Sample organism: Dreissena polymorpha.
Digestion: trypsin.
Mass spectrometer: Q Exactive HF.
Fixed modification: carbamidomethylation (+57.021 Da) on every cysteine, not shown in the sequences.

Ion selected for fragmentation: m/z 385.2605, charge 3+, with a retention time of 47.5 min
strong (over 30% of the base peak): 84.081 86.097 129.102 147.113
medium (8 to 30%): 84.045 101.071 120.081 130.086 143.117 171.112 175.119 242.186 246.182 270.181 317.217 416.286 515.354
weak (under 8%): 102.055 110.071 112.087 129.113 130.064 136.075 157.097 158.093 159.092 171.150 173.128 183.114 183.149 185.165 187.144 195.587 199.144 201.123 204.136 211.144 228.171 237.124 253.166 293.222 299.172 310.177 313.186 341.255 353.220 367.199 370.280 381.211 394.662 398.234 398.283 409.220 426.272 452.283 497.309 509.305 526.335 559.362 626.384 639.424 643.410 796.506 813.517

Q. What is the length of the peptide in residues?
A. Number of residues: 11.

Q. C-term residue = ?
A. Lysine (K)

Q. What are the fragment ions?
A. y1 +K = 147.113, y2 +V = 246.182, y3 +A = 317.217, y4 +V = 416.286, y5 +V = 515.354, y6 +Q = 643.410, y8 +GL = 813.517, b2 +IK = 242.186, b3 +V = 341.255, y1-H2O = 129.102, y1-NH3 = 130.086, y2-H2O = 228.171, y6-NH3 = 626.384, internal GL-CO = 143.117, internal VG = 157.097, internal GL = 171.112, internal VV-CO = 171.150, internal VV = 199.144, internal VGL = 270.181, internal GLQ = 299.172, Q-NH3 immonium = 84.045, K-NH3 immonium = 84.081, L/I immonium = 86.097, Q immonium = 101.071

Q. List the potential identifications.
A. IKVGLQVVAVK [0.99]

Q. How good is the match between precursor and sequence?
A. m/z calculated: 385.2604. Resulting error: +0.2 ppm.